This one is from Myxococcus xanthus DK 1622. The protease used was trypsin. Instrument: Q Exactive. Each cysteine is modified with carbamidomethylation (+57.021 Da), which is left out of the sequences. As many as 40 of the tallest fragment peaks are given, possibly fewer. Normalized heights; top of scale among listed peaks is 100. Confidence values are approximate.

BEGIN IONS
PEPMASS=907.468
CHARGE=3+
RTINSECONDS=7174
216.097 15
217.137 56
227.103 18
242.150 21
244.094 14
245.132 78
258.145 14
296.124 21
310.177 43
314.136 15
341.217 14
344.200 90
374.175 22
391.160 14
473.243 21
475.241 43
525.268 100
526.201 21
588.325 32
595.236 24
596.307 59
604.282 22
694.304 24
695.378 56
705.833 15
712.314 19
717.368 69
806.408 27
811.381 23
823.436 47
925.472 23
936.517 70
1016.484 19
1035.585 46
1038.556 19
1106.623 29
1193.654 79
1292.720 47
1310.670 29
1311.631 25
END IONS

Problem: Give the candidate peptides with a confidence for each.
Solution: MIVMLEPDSPESVVSAVLQVASQYK
Probability correct: 0.99
Close rivals: nothing close

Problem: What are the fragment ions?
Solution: 525.268 (y4), 344.200 (b3), 1193.654 (y11), 245.132 (b2), 936.517 (y8), 717.368 (b6), 596.307 (y5), 695.378 (y6), 217.137 (a2), 823.436 (y7), 1292.720 (y12), 1035.585 (y9), 310.177 (y2), 475.241 (b4), 588.325 (b5), 1106.623 (y10), 806.408 (y7-NH3), 374.175 (int(MLE)), 242.150 (int(LQ)), 296.124 (int(SPE-H2O)), 473.243 (int(VMLE)), 1016.484 (b9), 227.103 (int(EP)), 314.136 (int(SPE)), 216.097 (int(SQ)), 258.145 (int(VSA)), 341.217 (int(VLQ))

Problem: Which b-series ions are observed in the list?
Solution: b2, b3, b4, b5, b6 and b9.

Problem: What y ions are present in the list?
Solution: y2, y4, y5, y6, y7, y8, y9, y10, y11 and y12.

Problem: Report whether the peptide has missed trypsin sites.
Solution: The peptide contains none.

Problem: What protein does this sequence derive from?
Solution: Phospho-2-dehydro-3-deoxyheptonate aldolase (MXAN_3219, Q1D7F5), residues 1 to 25.